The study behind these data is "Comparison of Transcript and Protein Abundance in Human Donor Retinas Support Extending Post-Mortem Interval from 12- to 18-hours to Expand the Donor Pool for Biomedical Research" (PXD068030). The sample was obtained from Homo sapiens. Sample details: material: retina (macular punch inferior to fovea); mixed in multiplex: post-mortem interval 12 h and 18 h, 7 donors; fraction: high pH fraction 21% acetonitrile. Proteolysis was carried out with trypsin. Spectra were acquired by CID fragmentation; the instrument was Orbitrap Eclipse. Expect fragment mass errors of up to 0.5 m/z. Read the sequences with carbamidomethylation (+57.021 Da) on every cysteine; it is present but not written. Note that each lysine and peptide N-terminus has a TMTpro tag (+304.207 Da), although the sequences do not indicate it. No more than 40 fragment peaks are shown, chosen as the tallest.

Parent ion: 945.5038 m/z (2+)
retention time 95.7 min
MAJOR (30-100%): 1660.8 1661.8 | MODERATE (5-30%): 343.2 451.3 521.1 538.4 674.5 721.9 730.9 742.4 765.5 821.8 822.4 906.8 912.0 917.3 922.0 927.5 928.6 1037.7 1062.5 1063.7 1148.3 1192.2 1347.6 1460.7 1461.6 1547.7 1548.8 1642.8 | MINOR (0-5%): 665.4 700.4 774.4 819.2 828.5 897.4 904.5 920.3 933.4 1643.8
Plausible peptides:
- ILDTADEN(deam)GLLSLPN, good
Formula: C76[13C]7H137N17[15N]2O30; Monoisotopic mass: 1888.9954 Da; Intensity explained: 49%; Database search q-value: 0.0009; From protein: Endoplasmic reticulum lectin 1 (ERLEC1, Q96DZ1); Location: 469-483; Organism: Homo sapiens; Neutral mass: 1888.993 Da
Annotated peaks:
ion	m/z
y3	343.2
y8	828.5
b6	933.4
b7	1062.5
b7 isotope	1063.7
b10	1347.6
b11	1460.7
b11 isotope	1461.6
b12	1547.7
b12 isotope	1548.8
b13-H2O	1642.8
b13	1660.8
b13 isotope	1661.8